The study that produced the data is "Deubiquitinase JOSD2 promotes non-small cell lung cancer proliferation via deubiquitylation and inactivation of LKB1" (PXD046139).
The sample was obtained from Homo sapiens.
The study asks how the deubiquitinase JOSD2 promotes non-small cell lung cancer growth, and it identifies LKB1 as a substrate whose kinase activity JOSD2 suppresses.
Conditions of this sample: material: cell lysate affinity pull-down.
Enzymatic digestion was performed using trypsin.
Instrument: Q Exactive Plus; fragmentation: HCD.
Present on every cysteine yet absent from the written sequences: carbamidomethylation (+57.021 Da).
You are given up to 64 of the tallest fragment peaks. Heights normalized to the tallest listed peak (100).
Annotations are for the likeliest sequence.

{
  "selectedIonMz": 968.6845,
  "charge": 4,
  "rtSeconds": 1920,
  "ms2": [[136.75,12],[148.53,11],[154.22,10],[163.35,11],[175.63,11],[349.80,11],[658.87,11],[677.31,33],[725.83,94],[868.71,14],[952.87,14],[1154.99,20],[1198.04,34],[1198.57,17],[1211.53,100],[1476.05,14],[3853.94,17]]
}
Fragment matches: y15 2+ 677.31; y16 2+ 725.83; b15 2+ 952.87; b19 2+ 1154.99; b20 2+ 1211.53
Sequences that fit:
* NDSEEEERERDEEQEPPPLLPPPGTGEEAGPGGGDR (60%)